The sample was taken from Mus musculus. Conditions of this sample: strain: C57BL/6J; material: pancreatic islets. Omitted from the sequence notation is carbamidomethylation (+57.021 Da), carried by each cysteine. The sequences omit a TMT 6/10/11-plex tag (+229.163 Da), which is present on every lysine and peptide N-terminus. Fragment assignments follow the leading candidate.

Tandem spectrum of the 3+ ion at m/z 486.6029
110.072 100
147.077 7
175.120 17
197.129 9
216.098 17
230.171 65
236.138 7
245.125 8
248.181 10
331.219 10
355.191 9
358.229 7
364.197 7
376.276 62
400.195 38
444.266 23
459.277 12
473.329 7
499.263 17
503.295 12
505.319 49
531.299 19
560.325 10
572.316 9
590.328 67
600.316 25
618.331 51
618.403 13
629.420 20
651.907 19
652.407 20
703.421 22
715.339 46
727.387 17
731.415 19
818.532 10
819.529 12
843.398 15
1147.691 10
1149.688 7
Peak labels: 110.07 immonium H; 175.12 y1; 216.10 int SQ; 230.17 tag ion; 245.13 y2-NH3; 355.19 y6-H2O++; 364.20 y6++; 444.27 b2; 499.26 y9-NH3++; 503.30 y4; 531.30 b3; 572.32 y5-H2O; 590.33 y5; 600.32 b4-H2O; 618.33 b4; 703.42 a5; 727.39 y6; 731.42 b5
Candidates:
#1 VN[Deamidated]SSLHSQISR (confidence 0.99)
Modifications: deamidation on N2; Elemental formula: C58[13C]4H105N18[15N]O21; Calculated monoisotopic mass: 1456.7837 Da; Matched intensity: 56%; Bond coverage: 7 of 10; Order not fixed by the main ion series: V1-N2, Q8-S10